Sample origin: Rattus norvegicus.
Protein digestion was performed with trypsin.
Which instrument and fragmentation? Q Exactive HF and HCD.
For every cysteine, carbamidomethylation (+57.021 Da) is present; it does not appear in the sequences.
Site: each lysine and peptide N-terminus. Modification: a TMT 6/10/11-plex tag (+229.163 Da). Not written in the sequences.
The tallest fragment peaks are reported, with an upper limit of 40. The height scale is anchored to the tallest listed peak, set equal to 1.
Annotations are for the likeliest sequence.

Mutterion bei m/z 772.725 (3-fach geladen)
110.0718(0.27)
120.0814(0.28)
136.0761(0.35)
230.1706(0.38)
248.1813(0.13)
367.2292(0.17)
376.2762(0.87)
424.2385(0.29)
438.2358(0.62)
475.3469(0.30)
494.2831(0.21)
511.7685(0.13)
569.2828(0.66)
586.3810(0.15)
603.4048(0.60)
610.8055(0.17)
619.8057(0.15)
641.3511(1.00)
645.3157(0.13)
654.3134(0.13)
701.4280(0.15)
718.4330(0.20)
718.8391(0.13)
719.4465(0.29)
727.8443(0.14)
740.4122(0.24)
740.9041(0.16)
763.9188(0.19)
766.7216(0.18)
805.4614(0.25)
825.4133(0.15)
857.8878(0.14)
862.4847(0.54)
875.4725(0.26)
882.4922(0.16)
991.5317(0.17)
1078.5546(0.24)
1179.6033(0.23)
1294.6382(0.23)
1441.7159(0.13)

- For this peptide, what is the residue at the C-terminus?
  Lysine, K.

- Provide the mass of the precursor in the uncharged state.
  Using (m/z − 1.00728) × 3, the mass is 2315.153 Da.

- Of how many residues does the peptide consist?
  Length: 16 residues.

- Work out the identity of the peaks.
  641.35 b3, 376.28 y1, 569.28 b7++, 438.24 b5++, 603.40 y3, 862.48 y6, 230.17 intact tag, 136.08 Imm-Y, 475.35 y2, 120.08 Imm-F, 110.07 Imm-H, 875.47 b5, 805.46 y5, 1078.55 y8, 1179.60 y9, 1294.64 y10, 494.28 b2, 718.43 y4, 766.72 precursor-H2O+++, 991.53 y7, 610.81 b8-H2O++, 619.81 b8++, 586.38 y3-NH3, 727.84 b10++, 511.77 b6++, 718.84 b10-H2O++, 1441.72 y11, 654.31 b9-H2O++

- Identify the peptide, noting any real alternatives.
  TYFPHFN(deam)TSEGSDQVK
Match probability: 0.99

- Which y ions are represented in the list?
  y1, y2, y3, y4, y5, y6, y7, y8, y9, y10 and y11.